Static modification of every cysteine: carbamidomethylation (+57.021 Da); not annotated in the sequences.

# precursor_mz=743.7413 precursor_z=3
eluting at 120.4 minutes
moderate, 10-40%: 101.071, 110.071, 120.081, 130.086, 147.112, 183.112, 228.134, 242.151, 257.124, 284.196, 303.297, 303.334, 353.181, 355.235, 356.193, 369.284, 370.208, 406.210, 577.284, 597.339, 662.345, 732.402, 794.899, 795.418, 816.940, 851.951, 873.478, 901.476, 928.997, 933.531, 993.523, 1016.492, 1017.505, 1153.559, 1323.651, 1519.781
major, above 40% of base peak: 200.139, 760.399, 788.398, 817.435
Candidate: NLQQLLPVGLHDIPGIDCVK (very strong)
Formula: C99H165N27O29S; Monoisotopic mass: 2228.1987 Da; Precursor error: +1.5 ppm; Backbone bonds with an ion: 12 of 19; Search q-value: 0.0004; Measured neutral mass: 2228.202 Da; Peptide ends: one end was not made by the enzyme; Order not fixed by the main ion series: N1-L2, P7-V8, G9-L10, P14-D17, C18-V19
Marked peaks: 101.071 Q immonium, 110.071 H immonium, 130.086 y1-NH3, 147.112 y1, 200.139 a2, 228.134 b2, 242.151 internal LQ, 257.124 internal QQ, 355.235 internal QLL, 356.193 b3, 370.208 internal LQQ, 406.210 y3, 577.284 y10++, 597.339 b5, 662.345 y12++, 760.399 y14++, 788.398 y7, 816.940 y15++, 817.435 y15++ isotope, 873.478 y16++, 901.476 y8, 928.997 y17-NH3++, 1016.492 y9, 1153.559 y10, 1323.651 y12, 1519.781 y14

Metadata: Proteins were cut into peptides with trypsin. The data were collected using HCD fragmentation.